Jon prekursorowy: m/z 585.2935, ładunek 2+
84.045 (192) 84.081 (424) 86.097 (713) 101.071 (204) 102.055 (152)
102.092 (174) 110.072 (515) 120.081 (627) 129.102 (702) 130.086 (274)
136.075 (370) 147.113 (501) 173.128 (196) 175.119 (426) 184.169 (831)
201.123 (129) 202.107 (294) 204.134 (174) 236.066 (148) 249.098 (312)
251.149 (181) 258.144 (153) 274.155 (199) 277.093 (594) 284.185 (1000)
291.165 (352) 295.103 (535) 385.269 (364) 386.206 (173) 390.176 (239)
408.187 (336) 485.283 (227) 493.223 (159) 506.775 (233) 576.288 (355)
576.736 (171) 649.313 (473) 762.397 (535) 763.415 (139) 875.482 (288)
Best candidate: YKYHGIC(+57.02)TK
P(correct): 0.90
Modified residues: carbamidomethylation on C7; Cleavages seen: 3 of 8; Protein match: Serine protease inhibitor Kazal-type 11 (Spink11, Q09TK7); Residues: 79-87; Protein's organism: Mus musculus; Residues the ladder does not order: Y1-G5, C7-T8
Interpreted peaks: 147.113 [y1+], 408.187 [y3+], 649.313 [b5+], 762.397 [b6+], 129.102 [y1-H2O+], 130.086 [y1-NH3+], 390.176 [y3-H2O+], 274.155 [b2-H2O+], 576.288 [parent-H2O++], 84.081 [immonium K-NH3], 86.097 [immonium L/I], 110.072 [immonium H], 136.075 [immonium Y]

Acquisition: The sample material stems from Mus musculus. Sample details: strain: C57BL/6; material: jejunum enterocytes. The proteins were cleaved with trypsin. Fragmented using HCD.